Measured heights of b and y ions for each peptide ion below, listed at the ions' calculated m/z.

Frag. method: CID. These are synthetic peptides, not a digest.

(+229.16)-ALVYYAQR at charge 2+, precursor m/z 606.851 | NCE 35
(175.119 11) <y1>
(269.143 7) <y4^2>
(301.207 60) <b1>
(303.178 6) <y2>
(374.215 10) <y3>
(414.291 71) <b2>
(513.360 80) <b3>
(537.278 23) <y4>
(676.423 100) <b4>
(700.341 60) <y5>
(799.410 67) <y6>
(839.486 78) <b5>
(910.524 73) <b6>
(912.494 76) <y7>
(1038.582 51) <b7>

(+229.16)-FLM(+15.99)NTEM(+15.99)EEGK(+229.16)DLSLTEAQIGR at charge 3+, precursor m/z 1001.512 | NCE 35
(544.320 5) <y5>
(808.962 7) <y13^2>
(873.483 5) <y14^2>
(958.463 100) <b12^2>
(974.527 26) <y9>
(1087.611 7) <y10>
(1329.656 2) <b19^2>
(1386.612 2) <b9>

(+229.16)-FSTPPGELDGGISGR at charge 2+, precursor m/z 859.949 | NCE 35
(319.172 1) <y3>
(377.239 15) <b1>
(464.271 21) <b2>
(489.278 1) <y5>
(529.267 7) <y11^2>
(546.299 100) <y6>
(565.318 49) <b3>
(577.794 7) <y12^2>
(661.326 4) <y7>
(662.371 1) <b4>
(774.410 14) <y8>
(816.445 2) <b6>
(903.453 1) <y9>
(945.488 12) <b7>
(960.474 9) <y10>
(1057.527 13) <y11>
(1058.572 8) <b8>
(1154.580 81) <y12>
(1173.599 71) <b9>
(1230.620 2) <b10>
(1255.628 11) <y13>
(1287.642 3) <b11>
(1342.660 19) <y14>
(1400.726 4) <b12>
(1544.779 3) <b14>

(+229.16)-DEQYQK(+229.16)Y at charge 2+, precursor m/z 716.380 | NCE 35
(345.197 21) <b1>
(474.240 21) <b2>
(479.763 1) <y5^2>
(539.339 13) <y2>
(544.285 7) <y6^2>
(602.298 14) <b3>
(625.843 100) <b6^2>
(667.398 26) <y3>
(765.362 16) <b4>
(830.461 13) <y4>
(893.420 11) <b5>
(958.520 13) <y5>
(1087.562 14) <y6>

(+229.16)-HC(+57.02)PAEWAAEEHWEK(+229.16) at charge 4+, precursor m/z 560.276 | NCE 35
(264.134 9) <b2^2>
(312.660 7) <b3^2>
(346.202 3) <y3^2>
(348.178 38) <b4^2>
(367.229 12) <b1>
(376.276 12) <y1>
(410.210 1) <y8^3>
(412.700 62) <b5^2>
(414.732 6) <y4^2>
(472.237 12) <y9^3>
(479.253 18) <y5^2>
(505.318 34) <y2>
(515.251 4) <y10^3>
(516.568 11) <b11^3>
(527.260 52) <b2>
(538.930 3) <y11^3>
(541.258 26) <b7^2>
(543.775 11) <y6^2>
(571.281 15) <y12^3>
(576.777 9) <b8^2>
(578.595 5) <b12^3>
(579.293 63) <y7^2>
(614.812 74) <y8^2>
(621.609 1) <b13^3>
(624.313 1) <b3>
(624.624 16) <y13^3>
(641.298 6) <b9^2>
(691.398 16) <y3>
(695.350 10) <b4>
(705.819 4) <b10^2>
(707.851 100) <y9^2>
(772.373 61) <y10^2>
(774.349 5) <b11^2>
(807.891 8) <y11^2>
(824.392 18) <b5>
(828.457 2) <y4>
(856.418 13) <y12^2>

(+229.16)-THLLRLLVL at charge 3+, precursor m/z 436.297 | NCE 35
(132.102 3) <y1>
(231.170 3) <y2>
(234.642 2) <b2^2>
(291.184 3) <b3^2>
(420.307 2) <y7^2>
(425.777 2) <b5^2>
(468.277 8) <b2>
(482.319 2) <b6^2>
(538.861 46) <b7^2>
(588.395 100) <b8^2>
(613.440 2) <y5>
(726.524 5) <y6>

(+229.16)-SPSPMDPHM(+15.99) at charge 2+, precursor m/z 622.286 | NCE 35
(303.112 3) <y2>
(317.202 1) <b1>
(400.165 61) <y3>
(515.192 2) <y4>
(539.763 11) <b8^2>
(729.380 2) <b5>
(844.407 100) <b6>
(1078.519 1) <b8>

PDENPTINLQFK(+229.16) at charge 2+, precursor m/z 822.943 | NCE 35
(342.130 5) <b3>
(376.276 24) <y1>
(456.173 23) <b4>
(523.344 35) <y2>
(546.834 5) <y7^2>
(553.225 2) <b5>
(595.361 8) <y8^2>
(651.403 41) <y3>
(652.382 23) <y9^2>
(654.273 7) <b6>
(716.904 6) <y10^2>
(764.487 30) <y4>
(767.357 21) <b7>
(774.417 5) <y11^2>
(878.530 100) <y5>
(881.400 5) <b8>
(991.614 13) <y6>
(994.484 10) <b9>
(1092.661 6) <y7>
(1122.543 5) <b10>
(1189.714 54) <y8>
(1269.611 7) <b11>
(1303.757 6) <y9>